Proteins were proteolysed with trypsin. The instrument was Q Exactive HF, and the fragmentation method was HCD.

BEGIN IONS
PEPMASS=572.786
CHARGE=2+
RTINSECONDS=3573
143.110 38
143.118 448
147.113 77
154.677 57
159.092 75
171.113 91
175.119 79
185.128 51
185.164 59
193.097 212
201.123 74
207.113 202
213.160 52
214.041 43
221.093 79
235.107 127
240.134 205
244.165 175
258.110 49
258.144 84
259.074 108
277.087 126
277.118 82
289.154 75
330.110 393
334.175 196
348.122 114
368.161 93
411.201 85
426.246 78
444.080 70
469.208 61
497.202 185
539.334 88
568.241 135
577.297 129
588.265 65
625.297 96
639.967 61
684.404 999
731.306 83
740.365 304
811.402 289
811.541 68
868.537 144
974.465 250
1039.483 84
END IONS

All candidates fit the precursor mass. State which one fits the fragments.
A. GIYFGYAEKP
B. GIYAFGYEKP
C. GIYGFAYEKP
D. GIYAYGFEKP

Choice D, GIYAYGFEKP. In terms of matched b and y ions, the counts are 5 for A, 6 for B, 5 for C and 9 for D.

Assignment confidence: high
Fragment annotation: 143.118: a2, 171.113: b2, 244.165: y2, 289.154: y5^2+, 334.175: b3, 368.161: int YGF, 497.202: int YGFE, 577.297: y5, 625.297: b6, 740.365: y6, 811.402: y7, 974.465: y8